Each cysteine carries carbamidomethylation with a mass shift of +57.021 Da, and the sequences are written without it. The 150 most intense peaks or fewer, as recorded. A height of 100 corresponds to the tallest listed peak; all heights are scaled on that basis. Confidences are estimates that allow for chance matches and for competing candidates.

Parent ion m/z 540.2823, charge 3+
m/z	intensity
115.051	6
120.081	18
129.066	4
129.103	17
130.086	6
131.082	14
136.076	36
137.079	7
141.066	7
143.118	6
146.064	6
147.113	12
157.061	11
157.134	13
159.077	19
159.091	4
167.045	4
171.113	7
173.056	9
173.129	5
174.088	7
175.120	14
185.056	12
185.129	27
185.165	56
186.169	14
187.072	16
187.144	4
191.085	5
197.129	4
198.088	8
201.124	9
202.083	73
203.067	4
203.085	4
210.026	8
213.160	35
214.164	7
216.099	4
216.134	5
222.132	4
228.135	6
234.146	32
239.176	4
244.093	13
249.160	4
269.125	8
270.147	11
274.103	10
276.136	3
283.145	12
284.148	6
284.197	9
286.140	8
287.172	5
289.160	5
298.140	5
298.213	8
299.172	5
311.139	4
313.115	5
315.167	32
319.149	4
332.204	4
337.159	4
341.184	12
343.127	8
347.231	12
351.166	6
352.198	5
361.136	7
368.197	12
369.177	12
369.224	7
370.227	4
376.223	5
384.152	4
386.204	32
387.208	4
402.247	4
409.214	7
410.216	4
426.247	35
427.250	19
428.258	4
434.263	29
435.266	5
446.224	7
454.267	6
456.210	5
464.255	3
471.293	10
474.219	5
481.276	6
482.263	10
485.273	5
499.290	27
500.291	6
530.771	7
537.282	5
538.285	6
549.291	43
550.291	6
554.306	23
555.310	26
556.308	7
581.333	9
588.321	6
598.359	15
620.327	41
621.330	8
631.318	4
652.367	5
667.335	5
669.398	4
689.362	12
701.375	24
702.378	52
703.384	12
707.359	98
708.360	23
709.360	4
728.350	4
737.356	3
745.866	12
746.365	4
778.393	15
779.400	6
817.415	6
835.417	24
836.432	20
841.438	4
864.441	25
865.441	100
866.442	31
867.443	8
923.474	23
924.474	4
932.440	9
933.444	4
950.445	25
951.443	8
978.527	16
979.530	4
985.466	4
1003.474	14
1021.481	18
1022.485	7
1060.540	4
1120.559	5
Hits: {"SNIALVADGASADSLSK": "very high"}
Mods: none | Monoisotopic mass: 1617.8210 Da | Explained intensity: 58% | Backbone bonds with an ion: 15 of 16 | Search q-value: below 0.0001 | Stretches of unproven order: S1-N2
Peaks accounted for:
ion	m/z
int GA	129.066
y1-H2O	129.103
y1-NH3	130.086
int AS-CO	131.082
int AS-H2O	141.066
int VA-CO	143.118
y1	147.113
int IA-CO	157.134
int AS	159.077
int VA	171.113
int DG	173.056
int SL-CO	173.129
a2	174.088
b2-NH3	185.056
int IA	185.129
int LV-CO	185.165
int LV-CO 13C	186.169
int AD	187.072
int GAS-H2O	198.088
int SL	201.124
b2	202.083
int DS	203.067
b2 13C	203.085
int LV	213.160
int LV 13C	214.164
int GAS	216.099
y2-H2O	216.134
int NI	228.135
y2	234.146
int ADG	244.093
int SAD	274.103
int ALV	284.197
int VAD	286.140
a3	287.172
b3-NH3	298.140
int IAL	298.213
int NIA	299.172
b3	315.167
y3	347.231
int SADS	361.136
b4-H2O	368.197
b4-NH3	369.177
b4	386.204
b4 13C	387.208
y4	434.263
y4 13C	435.266
a5	471.293
b5-H2O	481.276
b5-NH3	482.263
b5	499.290
b5 13C	500.291
y5	549.291
y5 13C	550.291
b6-NH3	581.333
b6	598.359
y6	620.327
y6 13C	621.330
b7-NH3	652.367
b7	669.398
y7	707.359
y7 13C	708.360
y7 13C2	709.360
y8	778.393
y8 13C	779.400
y9-H2O	817.415
y9	835.417
b9	841.438
y10-H2O	932.440
y10-H2O 13C	933.444
y10	950.445
y10 13C	951.443
y11-H2O	1003.474
y11	1021.481
y11 13C	1022.485
y12	1120.559

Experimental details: Sample origin: Fusarium graminearum. Experimental condition: extract: stress granule-enriched fraction. The sample was digested using trypsin. The peptides were measured on Q Exactive.